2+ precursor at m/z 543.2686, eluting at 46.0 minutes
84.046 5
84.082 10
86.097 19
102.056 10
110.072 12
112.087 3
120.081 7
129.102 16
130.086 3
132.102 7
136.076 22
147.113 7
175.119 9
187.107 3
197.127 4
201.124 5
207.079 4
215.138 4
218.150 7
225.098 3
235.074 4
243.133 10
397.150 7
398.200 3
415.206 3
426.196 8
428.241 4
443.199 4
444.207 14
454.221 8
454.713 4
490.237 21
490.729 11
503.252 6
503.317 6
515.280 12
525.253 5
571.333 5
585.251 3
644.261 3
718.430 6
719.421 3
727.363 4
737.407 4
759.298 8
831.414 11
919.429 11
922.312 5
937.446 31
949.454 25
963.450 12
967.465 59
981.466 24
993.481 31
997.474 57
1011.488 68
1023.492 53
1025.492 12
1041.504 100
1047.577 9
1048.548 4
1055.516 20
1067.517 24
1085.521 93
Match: M(+15.99)SNSFTAIAK
Match probability: 90%
Mods: oxidation on M1; Molecular formula: C46H76N12O16S; Monoisotopic mass: 1084.5223 Da; Explained intensity: 19%; Bonds covered: 5 of 9; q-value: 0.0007; Organism: Homo sapiens; Residues whose order the peaks leave open: M1-S2, S4-F5, T6-I8
Peak labels:
147.113 → y1
218.150 → y2
503.317 → y5
737.407 → y7
235.074 → b2
129.102 → y1-H2O
130.086 → y1-NH3
201.124 → y2-NH3
207.079 → a2
1085.521 → prec
84.082 → immonium K-NH3
86.097 → immonium L/I
120.081 → immonium F

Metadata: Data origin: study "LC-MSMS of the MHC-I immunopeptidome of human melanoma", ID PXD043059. The analysed material came from Homo sapiens. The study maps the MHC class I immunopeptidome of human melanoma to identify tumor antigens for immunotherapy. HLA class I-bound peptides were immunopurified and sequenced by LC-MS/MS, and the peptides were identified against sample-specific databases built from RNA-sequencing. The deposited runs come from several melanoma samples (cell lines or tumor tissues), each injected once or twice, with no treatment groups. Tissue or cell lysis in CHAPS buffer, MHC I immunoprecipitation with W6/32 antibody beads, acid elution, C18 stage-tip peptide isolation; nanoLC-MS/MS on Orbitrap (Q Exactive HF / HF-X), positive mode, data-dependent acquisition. Conditions of this sample: extract: MHC class I immunoprecipitated peptides. Which protease was used? None; the peptides were measured undigested.